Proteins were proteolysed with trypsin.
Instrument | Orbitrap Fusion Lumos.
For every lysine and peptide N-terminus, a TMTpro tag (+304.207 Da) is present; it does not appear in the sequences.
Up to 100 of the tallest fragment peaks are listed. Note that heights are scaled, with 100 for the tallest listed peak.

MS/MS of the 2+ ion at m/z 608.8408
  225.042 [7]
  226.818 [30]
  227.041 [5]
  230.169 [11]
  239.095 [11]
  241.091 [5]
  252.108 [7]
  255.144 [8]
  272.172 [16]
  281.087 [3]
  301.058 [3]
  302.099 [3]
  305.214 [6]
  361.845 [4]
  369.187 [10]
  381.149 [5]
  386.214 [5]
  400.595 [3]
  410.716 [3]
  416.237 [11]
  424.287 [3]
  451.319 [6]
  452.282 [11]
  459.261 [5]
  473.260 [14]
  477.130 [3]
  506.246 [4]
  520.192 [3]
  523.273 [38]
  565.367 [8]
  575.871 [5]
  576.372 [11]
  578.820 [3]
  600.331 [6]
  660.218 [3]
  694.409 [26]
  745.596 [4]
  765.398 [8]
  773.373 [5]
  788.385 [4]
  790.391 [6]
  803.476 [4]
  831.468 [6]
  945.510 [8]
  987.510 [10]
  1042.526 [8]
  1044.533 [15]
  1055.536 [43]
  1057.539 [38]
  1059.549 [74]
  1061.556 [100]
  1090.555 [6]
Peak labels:
ion	m/z
y2-NH3	255.14
y2	272.17
intact tag	305.21
y3-NH3	369.19
internal-EHN	381.15
y3	386.21
b4(2+)	416.24
a1	424.29
b1	452.28
b5(2+)	473.26
y4-NH3	506.25
y4	523.27
b2	565.37
parent-NH3(2+)	600.33
b3	694.41
y6	765.40
a4	803.48
b4	831.47
b5	945.51
Ranked matches:
1. FIEHNPR, 99%
Formula: C49[13C]7H86N14[15N]2O14 | Error: -1.2 ppm | Explained intensity: 30% | Cleavages seen: 5 of 6 | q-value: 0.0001 | Observed mass: 1215.667 Da